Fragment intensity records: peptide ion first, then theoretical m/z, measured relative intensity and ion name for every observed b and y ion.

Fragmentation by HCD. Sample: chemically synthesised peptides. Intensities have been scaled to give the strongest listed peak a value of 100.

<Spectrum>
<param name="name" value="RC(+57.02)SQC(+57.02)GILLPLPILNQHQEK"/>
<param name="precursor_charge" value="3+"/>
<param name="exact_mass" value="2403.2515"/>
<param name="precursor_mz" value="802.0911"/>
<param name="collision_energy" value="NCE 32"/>
<mz_values>147.113 431.687 488.229 532.230 541.273 544.771 553.801 658.870 749.282 783.374 862.366 896.458 975.450 1088.534 1106.595 1219.679 1316.732</mz_values>
<intensity_values>16 28 24 9 18 10 64 15 21 12 50 27 80 65 100 8 58</intensity_values>
<label>"y(1)+" "b(7)++" "b(8)++" "b(4)+" "y(4)+" "b(9)++" "y(9)++" "y(11)++" "b(6)+" "y(6)+" "b(7)+" "y(7)+" "b(8)+" "b(9)+" "y(9)+" "y(10)+" "y(11)+"</label>
</Spectrum>

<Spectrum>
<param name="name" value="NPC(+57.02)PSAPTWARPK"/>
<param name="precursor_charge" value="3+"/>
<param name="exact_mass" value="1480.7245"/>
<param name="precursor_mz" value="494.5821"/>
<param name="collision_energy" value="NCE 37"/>
<mz_values>147.113 212.103 244.166 329.195 372.134 400.267 428.245 463.764 471.304 507.280 555.806 556.218 627.255 657.383 758.431 855.484 926.521 1013.553 1110.605</mz_values>
<intensity_values>12 8 16 7 21 13 25 6 78 3 10 4 17 100 58 60 10 15 9</intensity_values>
<label>"y(1)+" "b(2)+" "y(2)+" "y(5)++" "b(3)+" "y(3)+" "y(7)++" "y(8)++" "y(4)+" "y(9)++" "y(10)++" "b(5)+" "b(6)+" "y(5)+" "y(6)+" "y(7)+" "y(8)+" "y(9)+" "y(10)+"</label>
</Spectrum>

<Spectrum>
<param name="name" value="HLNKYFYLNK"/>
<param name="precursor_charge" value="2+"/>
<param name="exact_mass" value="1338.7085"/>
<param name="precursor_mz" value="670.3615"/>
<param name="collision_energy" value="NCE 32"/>
<mz_values>147.113 251.150 261.156 374.240 493.288 537.303 597.309 684.372 803.420 847.435 966.483 975.530 1079.567 1089.573 1202.657</mz_values>
<intensity_values>43 100 67 17 10 19 10 22 14 17 24 11 20 48 22</intensity_values>
<label>"y(1)+" "b(2)+" "y(2)+" "y(3)+" "b(4)+" "y(4)+" "b(9)++" "y(5)+" "b(6)+" "y(6)+" "b(7)+" "y(7)+" "b(8)+" "y(8)+" "y(9)+"</label>
</Spectrum>

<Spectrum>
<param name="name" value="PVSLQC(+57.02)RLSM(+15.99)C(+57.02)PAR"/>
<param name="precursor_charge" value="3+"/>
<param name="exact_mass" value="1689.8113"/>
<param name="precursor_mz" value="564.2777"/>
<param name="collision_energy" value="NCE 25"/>
<mz_values>175.119 197.128 284.160 343.209 369.157 397.245 421.221 477.763 503.239 503.750 521.279 525.303 583.765 594.797 647.794 650.275 674.812 704.336 737.307 747.852 758.857 797.387 850.391</mz_values>
<intensity_values>1 14 3 1 1 1 1 1 1 1 1 1 4 1 8 1 1 7 1 100 1 19 1</intensity_values>
<label>"y(1)+" "b(2)+" "b(3)+" "y(3)+" "y(6)++" "b(4)+" "b(7)++" "b(8)++" "y(4)+" "y(8)++" "b(9)++" "b(5)+" "y(9)++" "b(10)++" "y(10)++" "y(5)+" "b(11)++" "y(11)++" "y(6)+" "y(12)++" "b(13)++" "y(13)++" "y(7)+"</label>
</Spectrum>

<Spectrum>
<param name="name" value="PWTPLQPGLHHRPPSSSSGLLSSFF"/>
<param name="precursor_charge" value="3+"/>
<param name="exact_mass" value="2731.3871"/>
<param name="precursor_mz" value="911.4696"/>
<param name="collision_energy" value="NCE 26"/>
<mz_values>166.086 284.139 313.155 385.187 487.219 710.883 723.382 857.440 894.968 982.000 990.541 1005.513 1010.511 1067.053 1069.542 1123.595 1126.085 1167.111 1174.611 1210.627 1225.135 1312.642 1318.174</mz_values>
<intensity_values>14 63 28 42 5 5 18 5 6 6 5 23 11 20 7 25 7 8 100 20 62 8 12</intensity_values>
<label>"y(1)+" "b(2)+" "y(2)+" "b(3)+" "y(4)+" "b(12)++" "b(6)+" "y(8)+" "b(16)++" "b(18)++" "b(9)+" "y(19)++" "b(19)++" "b(20)++" "y(20)++" "b(21)++" "y(21)++" "b(22)++" "y(22)++" "b(23)++" "y(23)++" "y(13)+" "y(24)++"</label>
</Spectrum>

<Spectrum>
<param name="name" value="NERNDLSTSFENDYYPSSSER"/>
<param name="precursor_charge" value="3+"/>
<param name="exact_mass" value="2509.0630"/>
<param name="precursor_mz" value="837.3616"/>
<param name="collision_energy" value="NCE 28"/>
<mz_values>175.119 244.093 304.162 315.136 331.659 371.678 391.194 400.194 413.190 415.194 478.226 509.233 514.237 552.236 565.258 582.768 629.264 647.289 662.310 704.310 742.348 747.313 761.824 825.374 829.380 843.356 930.428 973.414 988.437 1017.460 1103.464 1164.528 1217.507 1293.571 1346.550 1407.614 1493.618 1522.641 1580.650 1685.704 1848.767</mz_values>
<intensity_values>5 2 1 1 17 1 2 1 4 2 5 1 1 1 11 1 9 2 100 1 16 1 7 36 11 1 9 1 17 10 8 8 12 6 5 1 1 5 1 1 1</intensity_values>
<label>"y(1)+" "b(2)+" "y(2)+" "b(5)++" "y(6)++" "b(6)++" "y(3)+" "b(3)+" "y(7)++" "b(7)++" "y(4)+" "b(9)++" "b(4)+" "y(9)++" "y(5)+" "b(10)++" "b(5)+" "b(11)++" "y(6)+" "b(12)++" "b(6)+" "y(12)++" "b(13)++" "y(7)+" "b(7)+" "b(14)++" "b(8)+" "b(16)++" "y(8)+" "b(9)+" "y(9)+" "b(10)+" "y(10)+" "b(11)+" "y(11)+" "b(12)+" "y(12)+" "b(13)+" "y(13)+" "b(14)+" "b(15)+"</label>
</Spectrum>

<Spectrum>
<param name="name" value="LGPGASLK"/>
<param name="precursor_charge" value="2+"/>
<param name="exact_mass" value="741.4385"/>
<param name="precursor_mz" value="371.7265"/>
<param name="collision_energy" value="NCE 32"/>
<mz_values>147.113 171.113 260.197 286.674 315.184 347.229 418.266 475.287 483.256 572.340 629.362</mz_values>
<intensity_values>28 18 8 100 3 13 9 59 6 42 71</intensity_values>
<label>"y(1)+" "b(2)+" "y(2)+" "y(6)++" "y(7)++" "y(3)+" "y(4)+" "y(5)+" "b(6)+" "y(6)+" "y(7)+"</label>
</Spectrum>